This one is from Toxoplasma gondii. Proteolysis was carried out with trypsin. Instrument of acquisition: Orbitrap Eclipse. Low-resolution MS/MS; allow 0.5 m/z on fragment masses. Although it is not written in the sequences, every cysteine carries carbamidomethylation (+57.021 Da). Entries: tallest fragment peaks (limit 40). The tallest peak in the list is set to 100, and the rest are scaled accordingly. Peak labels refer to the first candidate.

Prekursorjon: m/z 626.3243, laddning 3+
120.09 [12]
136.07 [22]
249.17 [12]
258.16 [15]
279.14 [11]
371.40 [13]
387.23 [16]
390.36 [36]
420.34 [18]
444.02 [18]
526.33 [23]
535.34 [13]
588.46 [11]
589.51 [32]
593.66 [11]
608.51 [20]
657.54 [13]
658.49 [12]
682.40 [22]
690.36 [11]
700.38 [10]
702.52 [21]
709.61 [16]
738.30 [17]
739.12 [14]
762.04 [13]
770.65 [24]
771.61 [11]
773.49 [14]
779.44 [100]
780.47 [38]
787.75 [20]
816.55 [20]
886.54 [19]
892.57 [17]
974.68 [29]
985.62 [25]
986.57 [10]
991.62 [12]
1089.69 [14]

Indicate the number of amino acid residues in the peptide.
16 amino acid residues.

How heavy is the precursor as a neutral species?
1875.951 Da. Working: subtract the proton mass 1.00728 from the m/z, then multiply by 3.

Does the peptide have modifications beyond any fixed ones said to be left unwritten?
Nope.

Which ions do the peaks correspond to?
y4 420.34
y5 535.34
y6 682.40
y7 779.44
y7++ 390.36
y8 892.57
y9 991.62
b6 773.49
b6++ 387.23
b7 886.54
b7++ 444.02
b8 985.62
y11-H2O++ 608.51
b10-H2O++ 589.51
F immonium 120.09
y7 isotope 780.47
b8 isotope 986.57

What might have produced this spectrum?
- CKINQELVLPFDASSR - 0.99

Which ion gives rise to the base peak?
Ion: y7. m/z: 779.44. Corresponds to the last 7 residues (PFDASSR), charge 1+.

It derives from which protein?
Uncharacterized protein (TGME49_257300, S8GBP5), residues 610 to 625.